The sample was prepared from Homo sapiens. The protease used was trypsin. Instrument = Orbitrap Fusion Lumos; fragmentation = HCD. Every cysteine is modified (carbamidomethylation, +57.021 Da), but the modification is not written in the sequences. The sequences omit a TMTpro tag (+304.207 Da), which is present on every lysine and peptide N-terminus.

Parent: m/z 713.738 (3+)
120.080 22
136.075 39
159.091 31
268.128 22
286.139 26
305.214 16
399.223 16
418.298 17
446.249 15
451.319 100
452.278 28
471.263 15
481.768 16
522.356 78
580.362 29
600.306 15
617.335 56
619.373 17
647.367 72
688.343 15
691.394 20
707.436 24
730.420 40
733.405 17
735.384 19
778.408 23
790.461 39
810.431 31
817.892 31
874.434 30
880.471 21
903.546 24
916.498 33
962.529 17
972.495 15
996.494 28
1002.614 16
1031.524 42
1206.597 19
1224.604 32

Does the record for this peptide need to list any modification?
Negative.

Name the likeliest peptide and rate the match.
IAECLADELINAAK, 0.99

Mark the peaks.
{"y1": 451.319, "y2": 522.356, "y4": 707.436, "b4": 778.408, "b8": 1206.597, "b6": 962.529, "b1": 418.298, "cleaved tag": 305.214}

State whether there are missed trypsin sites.
Zero.

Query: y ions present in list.
y1, y2 and y4.

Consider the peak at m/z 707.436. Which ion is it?
What appears at m/z 707.436 is y4, namely the last 4 residues (NAAK), charge 1+.